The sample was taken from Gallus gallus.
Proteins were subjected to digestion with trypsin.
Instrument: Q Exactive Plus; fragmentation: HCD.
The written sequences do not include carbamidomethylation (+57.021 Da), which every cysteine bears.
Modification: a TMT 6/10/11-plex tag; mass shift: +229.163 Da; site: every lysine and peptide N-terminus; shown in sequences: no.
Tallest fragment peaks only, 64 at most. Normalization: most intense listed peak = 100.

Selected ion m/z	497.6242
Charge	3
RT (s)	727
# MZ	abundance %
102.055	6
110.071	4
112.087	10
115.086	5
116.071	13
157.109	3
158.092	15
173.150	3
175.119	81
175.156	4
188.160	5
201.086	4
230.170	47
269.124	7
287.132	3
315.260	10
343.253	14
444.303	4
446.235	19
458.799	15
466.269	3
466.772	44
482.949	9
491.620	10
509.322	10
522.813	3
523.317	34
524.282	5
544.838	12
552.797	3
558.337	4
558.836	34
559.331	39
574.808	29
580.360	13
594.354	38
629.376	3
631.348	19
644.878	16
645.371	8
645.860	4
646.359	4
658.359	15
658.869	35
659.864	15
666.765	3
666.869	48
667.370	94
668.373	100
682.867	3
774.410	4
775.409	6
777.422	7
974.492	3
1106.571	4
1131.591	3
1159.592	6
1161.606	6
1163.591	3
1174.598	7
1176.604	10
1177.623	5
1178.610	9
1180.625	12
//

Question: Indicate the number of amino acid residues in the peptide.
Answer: Length: 9 residues.

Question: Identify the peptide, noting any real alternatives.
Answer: ITDKEAAER 99%

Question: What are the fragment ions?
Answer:
mz,ion
175.119,y1
446.235,y4
466.772,y6²⁺
524.282,y7²⁺
574.808,y8²⁺
343.253,b1
444.303,b2
559.331,b3
458.799,b4²⁺
523.317,b5²⁺
558.836,b6²⁺
594.354,b7²⁺
658.869,b8²⁺
157.109,y1-H2O
158.092,y1-NH3
287.132,y2-NH3
1131.591,y8-NH3
315.260,a1
491.620,parent-H2O³⁺
201.086,int(EA)
629.376,int(KEAA)
102.055,imm E
112.087,imm R-NH3
230.170,intact tag

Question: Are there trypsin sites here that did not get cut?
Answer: Yes, 1: after K4.

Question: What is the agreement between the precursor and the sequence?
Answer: Calculation gives m/z 497.6241, hence an error of +0.1 ppm.

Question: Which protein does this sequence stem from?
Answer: Regulation of nuclear pre-mRNA domain containing 1B (RPRD1B, A0A8V0YTG0), residues 284 to 292 (not unique: other genes encoding it, 1).

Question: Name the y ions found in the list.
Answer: y1, y4, y6, y7 and y8.